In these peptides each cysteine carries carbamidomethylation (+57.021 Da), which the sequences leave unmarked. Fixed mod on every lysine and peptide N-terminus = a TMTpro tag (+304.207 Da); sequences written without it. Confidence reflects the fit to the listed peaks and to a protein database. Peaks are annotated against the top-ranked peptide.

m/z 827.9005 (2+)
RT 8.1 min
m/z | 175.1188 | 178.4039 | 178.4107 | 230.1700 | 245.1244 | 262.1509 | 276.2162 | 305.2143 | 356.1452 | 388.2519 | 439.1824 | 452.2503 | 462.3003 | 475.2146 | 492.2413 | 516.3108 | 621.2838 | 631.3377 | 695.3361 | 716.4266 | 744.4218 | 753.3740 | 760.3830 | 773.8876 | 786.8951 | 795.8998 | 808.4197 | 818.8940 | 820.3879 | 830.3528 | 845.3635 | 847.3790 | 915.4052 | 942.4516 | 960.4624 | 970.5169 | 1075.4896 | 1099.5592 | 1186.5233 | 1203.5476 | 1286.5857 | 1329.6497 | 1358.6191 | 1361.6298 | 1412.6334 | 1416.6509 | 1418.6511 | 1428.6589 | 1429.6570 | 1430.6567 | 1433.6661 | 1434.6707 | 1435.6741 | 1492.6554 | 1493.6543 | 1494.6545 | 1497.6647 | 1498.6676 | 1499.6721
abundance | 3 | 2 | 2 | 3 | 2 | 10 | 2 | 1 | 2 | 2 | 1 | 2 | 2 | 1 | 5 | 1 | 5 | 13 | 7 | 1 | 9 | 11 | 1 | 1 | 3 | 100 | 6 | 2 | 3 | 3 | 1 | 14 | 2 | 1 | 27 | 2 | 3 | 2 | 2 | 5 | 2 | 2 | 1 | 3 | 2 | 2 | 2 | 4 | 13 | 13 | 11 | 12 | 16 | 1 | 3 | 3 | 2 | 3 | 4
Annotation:
- y1+, 175.1188
- y2+, 262.1509
- y4+, 492.2413
- y5+, 621.2838
- y7+, 847.3790
- y8+, 960.4624
- y9+, 1075.4896
- y10+, 1203.5476
- b1+, 452.2503
- b3+, 695.3361
- b4+, 808.4197
- y2-NH3+, 245.1244
- y4-NH3+, 475.2146
- y7-NH3+, 830.3528
- y8-H2O+, 942.4516
- y10-NH3+, 1186.5233
- b2-CH4SO+, 516.3108
- b3-CH4SO+, 631.3377
- b4-CH4SO+, 744.4218
- b6-CH4SO+, 970.5169
- b7-CH4SO+, 1099.5592
- b9-CH4SO+, 1329.6497
- parent-CH4SO++, 795.8998
- parent-H2O++, 818.8940
- internal PEE, 356.1452
- cleaved tag, 305.2143
Suggested sequence: M(ox)QDIPEETESR
Conf.: very high
Mods: oxidation on M1
Elemental formula: C61[13C]7H112N16[15N]2O27S
Theoretical neutral mass: 1653.7841 Da
Precursor error: +1.4 ppm
Explained intensity: 64%
Backbone bonds with an ion: 8 of 10
Precursor neutral mass: 1653.786 Da

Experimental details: Taxonomy: Homo sapiens. Proteins were digested with trypsin. Acquired on Orbitrap Fusion Lumos with HCD.